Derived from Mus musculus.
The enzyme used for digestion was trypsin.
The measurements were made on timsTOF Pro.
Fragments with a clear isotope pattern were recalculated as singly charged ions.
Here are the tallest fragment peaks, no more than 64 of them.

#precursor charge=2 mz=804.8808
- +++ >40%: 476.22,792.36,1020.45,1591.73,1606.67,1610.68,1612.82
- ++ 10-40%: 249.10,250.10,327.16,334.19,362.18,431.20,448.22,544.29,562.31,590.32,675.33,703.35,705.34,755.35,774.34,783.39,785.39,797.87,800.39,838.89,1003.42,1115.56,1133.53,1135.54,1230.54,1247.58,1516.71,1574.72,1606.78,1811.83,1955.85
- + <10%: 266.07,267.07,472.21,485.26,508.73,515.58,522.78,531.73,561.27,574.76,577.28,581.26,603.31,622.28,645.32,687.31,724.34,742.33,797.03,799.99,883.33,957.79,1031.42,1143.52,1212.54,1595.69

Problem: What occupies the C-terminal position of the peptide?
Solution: Arginine (R).

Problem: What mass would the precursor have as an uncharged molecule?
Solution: Result 1607.747 Da; calc: (m/z − 1.00728) × 2.

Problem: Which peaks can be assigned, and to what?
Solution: 448.22 y3 +LC(+57.02)R; 705.34 y5 +EQ; 792.36 y6 +S; 1020.45 y8 +NN; 1133.53 y9 +L; 1247.58 y10 +N; 249.10 b2 +(-17.03)-QH; 362.18 b3 +L; 476.22 b4 +N; 703.35 b6 +LN; 581.26 b10²⁺; 431.20 y3-NH3; 1003.42 y8-NH3; 1230.54 y10-NH3; 508.73 b9-NH3²⁺; 1143.52 b10-H2O; 334.19 a3

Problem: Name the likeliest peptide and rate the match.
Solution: (-17.03)-QHLNLNNSEQLC(+57.02)R - 0.99

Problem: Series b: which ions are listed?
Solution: b2, b3, b4, b6 and b10.

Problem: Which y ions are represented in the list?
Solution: y3, y5, y6, y8, y9 and y10.

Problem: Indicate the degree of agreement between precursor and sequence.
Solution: theoretical_mz=804.8810; error=-0.2 ppm.